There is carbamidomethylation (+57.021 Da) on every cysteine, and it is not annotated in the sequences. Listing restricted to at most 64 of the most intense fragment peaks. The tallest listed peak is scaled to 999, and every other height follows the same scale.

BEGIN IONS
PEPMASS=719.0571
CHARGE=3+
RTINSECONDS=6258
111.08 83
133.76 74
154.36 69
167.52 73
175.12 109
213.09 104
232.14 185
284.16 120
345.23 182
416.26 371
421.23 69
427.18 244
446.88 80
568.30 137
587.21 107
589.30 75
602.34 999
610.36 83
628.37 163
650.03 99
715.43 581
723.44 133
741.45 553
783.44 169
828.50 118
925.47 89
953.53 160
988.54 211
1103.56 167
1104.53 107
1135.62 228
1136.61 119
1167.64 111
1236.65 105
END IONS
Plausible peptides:
  KPTVTTIPDVDCLLWAIGR - 99%
Modified residues: only the fixed ones
Elemental formula: C97H159N25O28S
Error: -0.6 ppm
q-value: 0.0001
Taxon: Rattus norvegicus
Measured neutral mass: 2154.149 Da
Peak identities:
175.12,y1 +R
232.14,y2 +G
345.23,y3 +I
416.26,y4 +A
602.34,y5 +W
715.43,y6 +L
828.50,y7 +L
988.54,y8 +C
1103.56,y9 +D
628.37,b6
741.45,b7 +I
953.53,b9 +PD
1167.64,b11 +VD
610.36,b6-H2O
723.44,b7-H2O
213.09,internal PD
427.18,internal PDVD

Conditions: organism=Rattus norvegicus. The enzyme used for digestion was trypsin. Spectra were recorded on Orbitrap Exploris 480 using HCD fragmentation.